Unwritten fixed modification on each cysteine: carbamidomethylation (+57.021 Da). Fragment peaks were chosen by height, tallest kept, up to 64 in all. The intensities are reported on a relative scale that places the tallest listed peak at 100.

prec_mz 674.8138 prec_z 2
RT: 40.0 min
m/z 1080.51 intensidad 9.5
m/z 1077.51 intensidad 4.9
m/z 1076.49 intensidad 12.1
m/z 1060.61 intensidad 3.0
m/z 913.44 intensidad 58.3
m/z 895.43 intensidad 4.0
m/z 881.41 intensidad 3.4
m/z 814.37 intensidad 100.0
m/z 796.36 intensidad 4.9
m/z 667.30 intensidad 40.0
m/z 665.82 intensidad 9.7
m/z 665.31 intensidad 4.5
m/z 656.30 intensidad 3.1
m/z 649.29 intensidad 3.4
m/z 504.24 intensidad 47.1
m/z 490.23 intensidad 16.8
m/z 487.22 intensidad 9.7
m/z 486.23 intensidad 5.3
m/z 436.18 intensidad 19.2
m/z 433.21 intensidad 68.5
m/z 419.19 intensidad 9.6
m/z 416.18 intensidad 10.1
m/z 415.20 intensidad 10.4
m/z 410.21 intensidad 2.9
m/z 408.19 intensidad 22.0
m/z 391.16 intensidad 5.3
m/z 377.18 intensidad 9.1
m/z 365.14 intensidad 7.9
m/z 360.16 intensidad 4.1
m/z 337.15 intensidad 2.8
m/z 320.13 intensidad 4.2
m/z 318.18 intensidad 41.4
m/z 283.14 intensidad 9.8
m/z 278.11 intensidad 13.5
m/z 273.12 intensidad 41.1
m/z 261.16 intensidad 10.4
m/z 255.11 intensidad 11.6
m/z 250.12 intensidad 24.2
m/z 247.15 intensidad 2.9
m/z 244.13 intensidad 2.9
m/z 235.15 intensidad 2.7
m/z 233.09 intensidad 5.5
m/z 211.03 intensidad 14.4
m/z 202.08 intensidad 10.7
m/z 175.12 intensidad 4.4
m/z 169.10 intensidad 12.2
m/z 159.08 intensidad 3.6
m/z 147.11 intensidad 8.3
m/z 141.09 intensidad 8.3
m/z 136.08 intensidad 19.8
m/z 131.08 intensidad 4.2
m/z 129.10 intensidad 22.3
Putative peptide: ASNYVFYAN(deam)GNK
Assignment confidence: almost certain
PTMs: deamidation on N9
Chemical formula: C61H85N15O20
Share of listed intensity explained: 79%
Bond coverage: 10 of 11
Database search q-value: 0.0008
Taxon: Brucella abortus
Neutral mass: 1347.613 Da
Residues the ladder does not order: A1-S2
Fragment annotation: 129.10 -> y1-H2O, 131.08 -> a2, 136.08 -> immonium Y, 147.11 -> y1, 159.08 -> b2, 202.08 -> SN internal, 244.13 -> y2-NH3, 247.15 -> VF internal, 250.12 -> NY-CO internal, 255.11 -> b3-H2O, 261.16 -> y2, 273.12 -> b3, 278.11 -> NY internal, 318.18 -> y3, 365.14 -> SNY internal, 377.18 -> NYV internal, 408.19 -> a4, 410.21 -> YVF internal, 415.20 -> y4-H2O, 416.18 -> y4-NH3, 433.21 -> y4, 436.18 -> b4, 487.22 -> y5-NH3, 504.24 -> y5, 667.30 -> y6, 814.37 -> y7, 913.44 -> y8

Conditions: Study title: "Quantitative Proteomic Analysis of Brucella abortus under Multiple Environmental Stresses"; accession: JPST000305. Organism: Brucella abortus. Recorded for this sample: strain: 104-M; material: cells. Protease for the digest: trypsin. Measurements were performed with Q Exactive as the instrument.